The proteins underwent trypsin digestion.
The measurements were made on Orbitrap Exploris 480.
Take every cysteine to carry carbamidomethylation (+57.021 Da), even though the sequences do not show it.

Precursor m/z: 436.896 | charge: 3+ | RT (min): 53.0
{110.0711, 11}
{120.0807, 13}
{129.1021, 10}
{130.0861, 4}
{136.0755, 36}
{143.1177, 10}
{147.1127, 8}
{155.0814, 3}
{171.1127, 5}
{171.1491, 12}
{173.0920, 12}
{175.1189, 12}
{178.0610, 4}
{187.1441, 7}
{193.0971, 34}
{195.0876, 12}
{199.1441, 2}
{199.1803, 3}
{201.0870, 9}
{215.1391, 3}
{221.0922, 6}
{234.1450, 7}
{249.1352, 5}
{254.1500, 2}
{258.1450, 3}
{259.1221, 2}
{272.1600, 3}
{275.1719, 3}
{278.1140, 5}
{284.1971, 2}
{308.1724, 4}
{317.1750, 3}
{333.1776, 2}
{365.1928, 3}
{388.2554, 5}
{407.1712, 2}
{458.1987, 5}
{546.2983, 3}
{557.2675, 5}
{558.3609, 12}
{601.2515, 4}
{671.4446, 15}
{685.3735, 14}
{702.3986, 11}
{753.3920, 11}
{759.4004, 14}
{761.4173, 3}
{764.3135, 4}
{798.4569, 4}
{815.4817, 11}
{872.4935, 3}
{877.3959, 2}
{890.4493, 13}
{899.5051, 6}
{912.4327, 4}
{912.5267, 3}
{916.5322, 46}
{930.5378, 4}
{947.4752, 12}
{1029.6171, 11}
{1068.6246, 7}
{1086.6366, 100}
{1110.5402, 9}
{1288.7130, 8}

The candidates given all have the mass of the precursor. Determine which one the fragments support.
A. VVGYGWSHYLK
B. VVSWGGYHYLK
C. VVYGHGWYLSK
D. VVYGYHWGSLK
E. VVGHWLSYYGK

C

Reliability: 99%
Identified fragments: 110.0711 = imm. H, 129.1021 = y1-H2O, 130.0861 = y1-NH3, 136.0755 = imm. Y, 147.1127 = y1, 171.1491 = a2, 199.1441 = b2, 234.1450 = y2, 407.1712 = GWY internal, 753.3920 = y6, 890.4493 = y7, 947.4752 = y8, 1110.5402 = y9
Further peaks fit a co-eluting peptide: GYGITLGNSLRR (3+, m/z 436.25): 175.1189 = y1, 221.0922 = b2, 278.1140 = b3, 702.3986 = y6, 815.4817 = y7, 916.5322 = y8, 1029.6171 = y9, 1086.6366 = y10